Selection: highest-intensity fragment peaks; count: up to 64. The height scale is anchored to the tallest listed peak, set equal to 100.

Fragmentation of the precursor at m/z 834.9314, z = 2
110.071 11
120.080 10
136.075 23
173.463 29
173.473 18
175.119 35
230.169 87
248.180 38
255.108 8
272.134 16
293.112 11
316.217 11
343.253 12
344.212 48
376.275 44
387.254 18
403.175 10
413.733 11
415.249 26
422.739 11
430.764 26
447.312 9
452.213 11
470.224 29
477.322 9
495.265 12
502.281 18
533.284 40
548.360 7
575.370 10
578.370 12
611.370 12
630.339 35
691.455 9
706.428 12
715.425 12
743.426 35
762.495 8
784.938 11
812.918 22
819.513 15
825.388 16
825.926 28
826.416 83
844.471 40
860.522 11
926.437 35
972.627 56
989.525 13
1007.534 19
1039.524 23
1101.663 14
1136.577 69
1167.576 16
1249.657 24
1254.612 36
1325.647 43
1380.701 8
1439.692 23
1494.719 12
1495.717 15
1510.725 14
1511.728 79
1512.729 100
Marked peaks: 136.075 Imm-Y, 175.119 y1, 230.169 whole tag, 272.134 y2-NH3, 293.112 internal YE, 316.217 a1, 344.212 b1, 387.254 a2, 403.175 y3-NH3, 415.249 b2, 502.281 b3, 533.284 y4, 630.339 b4, 715.425 a5, 743.426 b5, 825.388 y6, 825.926 precursor-H2O^2, 826.416 precursor-NH3^2, 844.471 b6, 926.437 y7, 989.525 b7-H2O, 1007.534 b7, 1039.524 y8, 1136.577 b8, 1167.576 y9, 1249.657 b9, 1254.612 y10, 1325.647 y11, 1380.701 b10
Leading candidate: [TMT6plex]-NASQLTYELMNR - 99%
Modifications: a TMT 6/10/11-plex tag on the N-terminus
Elemental formula: C68[13C]4H118N19[15N]O23S
Theoretical neutral mass: 1667.8504 Da
Backbone bonds with an ion: 11 of 11
Source protein: NAD-dependent epimerase/dehydratase domain-containing protein (CTHT_0024870, G0S5N2)

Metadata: The sample analysed here came from Thermochaetoides thermophila. The sample: strain: CGMCC 3.17990; material: mycelium; medium: CCM medium; time: 3 days growth; temperature: 30, 50 and 55 °C mixed in one TMT set; fraction: 12. The digestion used trypsin. Precursors were fragmented using HCD; instrument: Q Exactive Plus.